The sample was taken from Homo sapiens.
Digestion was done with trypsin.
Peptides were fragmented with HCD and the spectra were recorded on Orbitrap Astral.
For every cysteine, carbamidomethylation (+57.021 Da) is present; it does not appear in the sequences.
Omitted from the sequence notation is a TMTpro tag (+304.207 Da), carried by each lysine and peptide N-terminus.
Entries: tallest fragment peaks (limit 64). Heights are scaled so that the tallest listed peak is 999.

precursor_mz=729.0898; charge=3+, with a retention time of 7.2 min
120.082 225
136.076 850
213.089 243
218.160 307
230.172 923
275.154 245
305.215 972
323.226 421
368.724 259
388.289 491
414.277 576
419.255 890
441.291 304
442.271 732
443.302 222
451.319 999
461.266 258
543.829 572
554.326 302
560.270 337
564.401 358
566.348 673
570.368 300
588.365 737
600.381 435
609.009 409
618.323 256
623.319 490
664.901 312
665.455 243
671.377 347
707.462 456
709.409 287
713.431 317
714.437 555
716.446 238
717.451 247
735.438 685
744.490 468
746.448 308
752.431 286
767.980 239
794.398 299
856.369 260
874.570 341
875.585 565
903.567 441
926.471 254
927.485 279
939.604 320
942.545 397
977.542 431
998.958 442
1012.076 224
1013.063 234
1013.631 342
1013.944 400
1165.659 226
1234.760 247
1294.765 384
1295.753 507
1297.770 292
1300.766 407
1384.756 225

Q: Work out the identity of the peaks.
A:
ion	m/z
y1 +K	451.319
y2 +D	566.348
y3 +W	752.431
b1 +H	442.271
b2 +K	874.570
b4²⁺ +PD	543.829
b5²⁺ +L	600.381
b6-H2O²⁺	664.901
a1	414.277
imm. F	120.082
cleaved tag	305.215

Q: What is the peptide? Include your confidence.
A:
#1 HKPDLFSWDK, probability 99%

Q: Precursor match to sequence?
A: Error in ppm: -1.7 (calculated m/z 729.0910).

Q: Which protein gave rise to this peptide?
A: Utrophin (UTRN, P46939), residues 192 to 201.

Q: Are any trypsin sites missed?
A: Zero missed sites.